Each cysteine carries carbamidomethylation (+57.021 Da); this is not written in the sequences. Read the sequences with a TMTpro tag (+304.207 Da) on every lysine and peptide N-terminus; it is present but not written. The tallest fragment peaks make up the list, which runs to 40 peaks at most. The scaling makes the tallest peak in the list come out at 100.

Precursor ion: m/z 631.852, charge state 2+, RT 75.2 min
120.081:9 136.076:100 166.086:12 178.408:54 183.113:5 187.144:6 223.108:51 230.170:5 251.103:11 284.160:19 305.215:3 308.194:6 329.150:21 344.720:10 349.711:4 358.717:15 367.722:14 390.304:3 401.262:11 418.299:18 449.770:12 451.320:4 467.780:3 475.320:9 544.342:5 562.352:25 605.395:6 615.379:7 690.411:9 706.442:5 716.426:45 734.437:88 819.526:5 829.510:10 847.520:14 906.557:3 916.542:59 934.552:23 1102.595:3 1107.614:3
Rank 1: LGSATISYF
Match confidence: high
Next best: none in contention
Modified residues: only the fixed ones; Calculated monoisotopic mass: 1261.6879 Da; Share of listed intensity explained: 74%; Protein: Endonuclease domain-containing 1 protein (ENDOD1, O94919); Residues: 379-387; Protein's organism: Homo sapiens; Observed mass: 1261.689 Da; Peptide ends: one end was not made by the enzyme
Ions assigned:
- 120.081: immonium F
- 136.076: immonium Y
- 166.086: y1
- 223.108: internal-SY-28
- 251.103: internal-SY
- 305.215: tag ion
- 329.150: y2
- 390.304: a1
- 418.299: b1
- 475.320: b2
- 544.342: b3-18
- 562.352: b3
- 615.379: b4-18
- 706.442: a5
- 716.426: b5-18
- 734.437: b5
- 819.526: a6
- 829.510: b6-18
- 847.520: b6
- 906.557: a7
- 916.542: b7-18
- 934.552: b7

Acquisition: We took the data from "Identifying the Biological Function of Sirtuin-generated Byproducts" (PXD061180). The sample comes from Homo sapiens. The digesting enzyme was trypsin. Setup: Orbitrap Fusion Lumos, HCD.